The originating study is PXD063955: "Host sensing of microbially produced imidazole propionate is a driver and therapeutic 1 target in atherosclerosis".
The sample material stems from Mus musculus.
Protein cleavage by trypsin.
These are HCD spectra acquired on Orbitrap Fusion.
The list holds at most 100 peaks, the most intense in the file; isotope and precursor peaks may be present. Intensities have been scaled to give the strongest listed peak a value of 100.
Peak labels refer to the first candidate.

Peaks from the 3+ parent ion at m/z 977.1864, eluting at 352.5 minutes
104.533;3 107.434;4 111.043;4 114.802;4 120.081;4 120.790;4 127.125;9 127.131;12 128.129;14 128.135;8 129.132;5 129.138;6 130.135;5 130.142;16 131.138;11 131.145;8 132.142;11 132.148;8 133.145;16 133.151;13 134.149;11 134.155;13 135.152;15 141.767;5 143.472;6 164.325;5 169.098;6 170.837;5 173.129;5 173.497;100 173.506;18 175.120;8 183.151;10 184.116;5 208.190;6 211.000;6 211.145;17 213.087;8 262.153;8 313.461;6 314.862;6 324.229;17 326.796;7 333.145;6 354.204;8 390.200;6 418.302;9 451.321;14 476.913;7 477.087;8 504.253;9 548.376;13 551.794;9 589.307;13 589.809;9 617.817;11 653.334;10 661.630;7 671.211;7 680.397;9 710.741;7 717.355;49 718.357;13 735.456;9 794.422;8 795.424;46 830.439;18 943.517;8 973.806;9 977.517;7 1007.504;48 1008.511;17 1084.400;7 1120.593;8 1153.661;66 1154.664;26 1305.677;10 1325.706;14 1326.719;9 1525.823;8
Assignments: y11 at 1153.661 | y7 at 717.355 | b6 at 1007.504 | b4 at 795.424 | y11 iso1 at 1154.664 | y8 at 830.439 | b6 iso1 at 1008.511 | internal PL at 211.145 | internal PLL at 324.229 | tag reporter at 130.142 | tag reporter at 133.145 | tag reporter at 135.152 | tag reporter at 128.129 | y13 at 1325.706 | tag reporter at 133.151 | tag reporter at 134.155 | y7 iso1 at 718.357 | tag reporter at 127.131 | tag reporter at 132.142 | tag reporter at 131.138 | tag reporter at 134.149 | internal PL-CO at 183.151 | b10 at 1305.677 | tag reporter at 127.125 | b1 at 418.302 | b3 at 680.397 | y13 iso1 at 1326.719 | b7 at 1120.593 | y2 at 262.153 | y9 at 943.517 | y1 at 175.120 | tag reporter at 128.135 | internal DP at 213.087 | y15 at 1525.823 | tag reporter at 131.145 | tag reporter at 132.148 | internal PA at 169.098 | tag reporter at 129.138 | tag reporter at 130.135 | tag reporter at 129.132 | Imm-F at 120.081
Candidate peptides: {"(tmtpro)-LFDDPDLGGAVSLGDPLLLPAASESR": "99%"}
Modifications: a TMTpro tag on the N-terminus; Molecular formula: C124[13C]7H210N30[15N]2O43; Theoretical neutral mass: 2928.5405 Da; Precursor error: -1.1 ppm; Matched intensity: 62%; Bond coverage: 14 of 25; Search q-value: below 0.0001; From protein: HCLS1-binding protein 3 (Hs1bp3, Q3TC93); Position in protein: 269-294; Protein's organism: Mus musculus; Measured neutral mass: 2928.537 Da